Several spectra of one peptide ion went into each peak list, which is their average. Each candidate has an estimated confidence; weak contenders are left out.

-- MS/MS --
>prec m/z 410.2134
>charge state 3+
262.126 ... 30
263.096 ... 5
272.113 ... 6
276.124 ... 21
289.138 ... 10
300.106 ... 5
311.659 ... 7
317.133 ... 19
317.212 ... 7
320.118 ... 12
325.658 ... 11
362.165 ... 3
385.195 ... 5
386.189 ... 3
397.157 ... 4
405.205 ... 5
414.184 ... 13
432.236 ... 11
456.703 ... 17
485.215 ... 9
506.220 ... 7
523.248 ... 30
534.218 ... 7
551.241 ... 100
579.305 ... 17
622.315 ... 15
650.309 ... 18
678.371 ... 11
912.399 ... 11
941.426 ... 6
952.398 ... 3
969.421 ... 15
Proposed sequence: RC[+57.0215]PHVFDGIK, almost certain
PTMs: carbamidomethylation on C2 | Molecular formula: C54H85N17O14S | Calculated mass: 1227.6183 Da | Share of listed intensity explained: 86% | Protein: TRIBOA-glucoside O-methyltransferase BX7 (BX7, B1P123) | Position in protein: 209-218 | Taxon: Zea mays | Order not shown by the fragments: R1-C2, I9-K10
Peak assignments: internal FD at 263.096 | b4²⁺ at 276.124 | a2 at 289.138 | b2-NH3 at 300.106 | b2 at 317.133 | y3 at 317.212 | internal FDG at 320.118 | b5²⁺ at 325.658 | internal VFD at 362.165 | a3 at 386.189 | b3-NH3 at 397.157 | b3 at 414.184 | y4 at 432.236 | b7²⁺ at 456.703 | b8²⁺ at 485.215 | a4 at 523.248 | b4-NH3 at 534.218 | b4 at 551.241 | y5 at 579.305 | a5 at 622.315 | b5 at 650.309 | y6 at 678.371 | b7 at 912.399 | a8 at 941.426 | b8-NH3 at 952.398 | b8 at 969.421

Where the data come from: This one is from Zea mays. Fragmentation mode: CID.